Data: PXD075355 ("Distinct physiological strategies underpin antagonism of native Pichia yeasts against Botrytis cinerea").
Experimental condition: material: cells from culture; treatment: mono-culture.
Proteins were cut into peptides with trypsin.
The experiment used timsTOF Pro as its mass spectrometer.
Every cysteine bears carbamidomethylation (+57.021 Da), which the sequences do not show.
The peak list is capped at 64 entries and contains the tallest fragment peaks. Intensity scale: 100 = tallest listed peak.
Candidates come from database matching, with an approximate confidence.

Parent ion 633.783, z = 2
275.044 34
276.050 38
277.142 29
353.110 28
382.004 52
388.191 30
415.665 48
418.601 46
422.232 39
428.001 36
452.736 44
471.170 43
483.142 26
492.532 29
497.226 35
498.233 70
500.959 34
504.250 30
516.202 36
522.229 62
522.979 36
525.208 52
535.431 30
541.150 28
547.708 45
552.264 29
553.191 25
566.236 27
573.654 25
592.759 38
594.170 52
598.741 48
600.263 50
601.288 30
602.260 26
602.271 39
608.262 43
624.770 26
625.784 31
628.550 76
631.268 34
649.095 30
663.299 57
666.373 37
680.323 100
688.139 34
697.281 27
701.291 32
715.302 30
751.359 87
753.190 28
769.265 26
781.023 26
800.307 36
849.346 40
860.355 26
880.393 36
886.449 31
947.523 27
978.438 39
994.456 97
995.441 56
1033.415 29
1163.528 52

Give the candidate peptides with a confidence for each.
NSANEAQFEEK
Certainty: near certain, 99%

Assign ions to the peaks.
b5	516.202
y4	552.264
precursor-H2O^2	624.770
y5-NH3	663.299
y5	680.323
b7-H2O	697.281
b7	715.302
y6	751.359
y7	880.393
y8	994.456

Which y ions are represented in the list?
y4, y5, y6, y7 and y8.

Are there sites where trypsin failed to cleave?
It has none.

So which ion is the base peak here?
For m/z 680.323, the assignment is y5: the last 5 residues (QFEEK), charge 1+.